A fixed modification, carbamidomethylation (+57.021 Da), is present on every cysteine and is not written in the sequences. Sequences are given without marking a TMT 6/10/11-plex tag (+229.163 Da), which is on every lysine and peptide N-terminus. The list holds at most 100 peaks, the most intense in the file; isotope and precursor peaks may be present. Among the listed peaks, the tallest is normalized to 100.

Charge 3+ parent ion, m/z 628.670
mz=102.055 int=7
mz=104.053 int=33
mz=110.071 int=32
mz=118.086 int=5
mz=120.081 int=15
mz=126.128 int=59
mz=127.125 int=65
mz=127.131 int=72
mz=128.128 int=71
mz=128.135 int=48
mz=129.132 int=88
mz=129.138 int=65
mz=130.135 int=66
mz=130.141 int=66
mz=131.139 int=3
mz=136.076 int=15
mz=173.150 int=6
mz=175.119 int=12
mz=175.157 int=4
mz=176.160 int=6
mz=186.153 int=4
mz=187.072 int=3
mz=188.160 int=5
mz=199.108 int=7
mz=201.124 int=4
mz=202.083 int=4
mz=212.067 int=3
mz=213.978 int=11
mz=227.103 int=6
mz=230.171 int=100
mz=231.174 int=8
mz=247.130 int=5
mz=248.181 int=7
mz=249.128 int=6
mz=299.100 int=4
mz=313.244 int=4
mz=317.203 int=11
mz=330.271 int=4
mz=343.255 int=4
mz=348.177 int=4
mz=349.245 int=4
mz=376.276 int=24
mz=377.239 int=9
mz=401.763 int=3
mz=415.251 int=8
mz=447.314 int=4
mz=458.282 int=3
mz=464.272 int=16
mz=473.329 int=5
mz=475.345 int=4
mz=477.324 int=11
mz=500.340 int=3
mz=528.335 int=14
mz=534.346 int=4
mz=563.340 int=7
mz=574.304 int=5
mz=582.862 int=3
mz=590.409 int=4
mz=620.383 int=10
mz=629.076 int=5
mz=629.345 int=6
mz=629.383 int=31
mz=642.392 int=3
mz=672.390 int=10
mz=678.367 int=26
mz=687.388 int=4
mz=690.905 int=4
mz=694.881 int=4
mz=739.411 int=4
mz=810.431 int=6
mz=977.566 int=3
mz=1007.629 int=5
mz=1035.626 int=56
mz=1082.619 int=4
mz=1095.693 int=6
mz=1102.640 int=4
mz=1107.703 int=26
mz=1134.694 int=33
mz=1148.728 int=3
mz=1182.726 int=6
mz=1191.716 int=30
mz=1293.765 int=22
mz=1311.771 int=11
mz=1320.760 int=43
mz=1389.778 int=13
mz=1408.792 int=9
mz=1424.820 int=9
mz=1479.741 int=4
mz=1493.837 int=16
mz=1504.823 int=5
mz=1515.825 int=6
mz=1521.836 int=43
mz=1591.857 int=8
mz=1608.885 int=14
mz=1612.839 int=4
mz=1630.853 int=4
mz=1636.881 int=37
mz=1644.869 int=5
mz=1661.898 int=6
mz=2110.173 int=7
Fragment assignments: imm E = 102.06, imm M = 104.05, y1 = 118.09, imm F = 120.08, reporter = 126.13, reporter = 127.13, reporter = 127.13, reporter = 128.13, reporter = 128.14, reporter = 129.13, reporter = 129.14, reporter = 130.14, reporter = 130.14, reporter = 131.14, tag ion = 230.17, tag ion isotope = 231.17, y2 = 249.13, b1 = 317.20, b2 = 464.27, b3 = 563.34, internal DKVG = 629.38, b4 = 678.37, a5 = 1007.63, b5 = 1035.63, b6 = 1134.69, b7 = 1191.72, b8 = 1320.76, b9-H2O = 1389.78, a10 = 1493.84, b10 = 1521.84
Candidates, best first:
1. SFVDKVGESNNMV (confidence 0.99)
Mods: only the fixed ones
Elemental formula: C76[13C]8H136N18[15N]2O26S
Cleavages seen: 11 of 12
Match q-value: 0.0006
Source protein: Vesicle transport protein GOT1B (GOLT1B, Q9Y3E0)
Species: Homo sapiens
Precursor neutral mass: 1882.988 Da

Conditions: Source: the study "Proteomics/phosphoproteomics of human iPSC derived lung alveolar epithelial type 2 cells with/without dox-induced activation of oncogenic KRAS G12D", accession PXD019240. Sample species: Homo sapiens. Conditions of this sample: strain: iPSC line with NKX2-1 GFP and SFTPC tdTomato reporters; material: iPSC-derived alveolar epithelial type 2 cells; genotype: doxycycline-inducible KRAS G12D in AAVS1; extract: whole proteome; tmt mix: doxycycline vs vehicle. Enzyme: trypsin. Instrument = Q Exactive HF-X. Multiply charged fragments may be listed at their singly charged m/z, since the data were charge-deconvoluted.